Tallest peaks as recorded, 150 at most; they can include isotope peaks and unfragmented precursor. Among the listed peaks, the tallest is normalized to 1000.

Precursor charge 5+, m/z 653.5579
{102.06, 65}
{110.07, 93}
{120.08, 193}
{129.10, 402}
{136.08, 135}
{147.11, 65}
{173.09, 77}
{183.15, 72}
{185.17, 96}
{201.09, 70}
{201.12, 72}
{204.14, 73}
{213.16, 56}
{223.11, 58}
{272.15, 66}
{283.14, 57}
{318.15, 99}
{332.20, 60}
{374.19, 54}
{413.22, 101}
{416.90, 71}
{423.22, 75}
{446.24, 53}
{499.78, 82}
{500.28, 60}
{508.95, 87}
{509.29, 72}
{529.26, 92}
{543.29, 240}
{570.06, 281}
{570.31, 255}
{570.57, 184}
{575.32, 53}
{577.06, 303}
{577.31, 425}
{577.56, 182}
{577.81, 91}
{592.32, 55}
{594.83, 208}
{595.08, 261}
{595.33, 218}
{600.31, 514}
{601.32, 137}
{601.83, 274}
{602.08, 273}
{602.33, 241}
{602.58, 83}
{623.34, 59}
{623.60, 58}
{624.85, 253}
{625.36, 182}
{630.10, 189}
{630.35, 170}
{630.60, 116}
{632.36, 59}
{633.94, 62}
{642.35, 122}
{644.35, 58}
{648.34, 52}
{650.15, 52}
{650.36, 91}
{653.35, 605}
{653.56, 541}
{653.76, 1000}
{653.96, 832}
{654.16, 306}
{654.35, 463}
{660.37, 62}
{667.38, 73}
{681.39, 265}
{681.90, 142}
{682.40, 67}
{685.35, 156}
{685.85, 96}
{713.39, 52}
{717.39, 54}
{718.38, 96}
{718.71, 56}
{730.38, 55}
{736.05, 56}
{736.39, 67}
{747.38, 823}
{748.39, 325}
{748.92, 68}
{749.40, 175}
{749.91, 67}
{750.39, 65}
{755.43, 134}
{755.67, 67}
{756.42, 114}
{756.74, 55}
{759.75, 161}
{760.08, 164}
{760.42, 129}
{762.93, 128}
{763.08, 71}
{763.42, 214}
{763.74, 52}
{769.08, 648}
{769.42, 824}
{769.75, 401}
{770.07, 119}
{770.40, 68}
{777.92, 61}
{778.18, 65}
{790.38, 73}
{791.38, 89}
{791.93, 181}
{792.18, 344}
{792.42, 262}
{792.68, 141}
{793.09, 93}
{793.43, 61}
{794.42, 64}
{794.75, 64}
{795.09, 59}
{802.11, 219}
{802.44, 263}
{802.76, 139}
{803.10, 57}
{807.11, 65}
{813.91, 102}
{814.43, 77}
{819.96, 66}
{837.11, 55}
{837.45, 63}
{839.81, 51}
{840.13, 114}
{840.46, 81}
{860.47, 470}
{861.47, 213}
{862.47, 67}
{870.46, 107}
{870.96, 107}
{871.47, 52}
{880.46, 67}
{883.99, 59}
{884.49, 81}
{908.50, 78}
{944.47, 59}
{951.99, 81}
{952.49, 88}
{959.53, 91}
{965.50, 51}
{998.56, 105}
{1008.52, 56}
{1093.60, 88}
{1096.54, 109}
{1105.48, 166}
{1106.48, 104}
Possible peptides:
1. VGDKEILKDIHLYIEKGESHVLFGPNGAGK: 0.99
Mods: none
Chemical formula: C148H235N39O44
Calculated monoisotopic mass: 3262.7350 Da
Error: +5.5 ppm
Cleavages seen: 22 of 29
Source protein: ABC transporter ATP-binding protein (MMP1168, Q6LY25)
Position in protein: 11-40
Order taken from the database: V1-E5, G17-E18, S19-H20, G27-A28
Peaks accounted for:
| m/z | ion |
|---|---|
| 102.06 | E immonium |
| 110.07 | H immonium |
| 120.08 | F immonium |
| 129.10 | a2 |
| 136.08 | Y immonium |
| 147.11 | y1 |
| 185.17 | int VL-CO |
| 204.14 | y2 |
| 213.16 | int VL |
| 272.15 | y6 2+ |
| 332.20 | y4 |
| 374.19 | y8 2+ |
| 416.90 | b11 3+ |
| 446.24 | y5 |
| 499.78 | b9 2+ |
| 500.28 | b9 2+ 13C |
| 508.95 | b13 3+ |
| 509.29 | b13 3+ 13C |
| 529.26 | b5 |
| 543.29 | y6 |
| 592.32 | y12 2+ |
| 600.31 | y7 |
| 601.32 | y7 13C |
| 624.85 | b11 2+ |
| 625.36 | b11 2+ 13C |
| 632.36 | b16 3+ |
| 642.35 | b6 |
| 650.15 | precursor-NH3 5+ |
| 653.56 | precursor 5+ |
| 653.76 | precursor 5+ 13C |
| 653.96 | precursor 5+ 13C2 |
| 654.16 | precursor 5+ 13C3 |
| 681.39 | b12 2+ |
| 681.90 | b12 2+ 13C |
| 682.40 | b12 2+ 13C2 |
| 685.35 | y14 2+ |
| 685.85 | y14 2+ 13C |
| 718.38 | y20 3+ |
| 718.71 | y20 3+ 13C |
| 747.38 | y8 |
| 748.39 | y8 13C |
| 749.40 | y15 2+ |
| 755.43 | b7 |
| 762.93 | b13 2+ |
| 769.08 | b20 3+ |
| 769.42 | b20 3+ 13C |
| 769.75 | b20 3+ 13C2 |
| 794.42 | y22 3+ |
| 802.11 | b21 3+ |
| 802.44 | b21 3+ 13C |
| 813.91 | y16 2+ |
| 837.11 | y23 3+ |
| 837.45 | y23 3+ 13C |
| 839.81 | b22 3+ |
| 840.13 | b22 3+ 13C |
| 860.47 | y9 |
| 861.47 | y9 13C |
| 862.47 | y9 13C2 |
| 870.46 | y17 2+ |
| 870.96 | y17 2+ 13C |
| 871.47 | y17 2+ 13C2 |
| 883.99 | b15 2+ |
| 884.49 | b15 2+ 13C |
| 951.99 | y18 2+ |
| 952.49 | y18 2+ 13C |
| 959.53 | y10 |
| 998.56 | b9 |

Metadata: Species in the dataset: Nitratidesulfovibrio vulgaris str. Hildenborough and Methanococcus maripaludis S2. Recorded for this sample: material: whole cells; medium: CCMA medium, anaerobic, 37 °C; time: stationary phase. Enzymatic digestion was performed using trypsin. Acquisition: HCD on Orbitrap Exploris 480.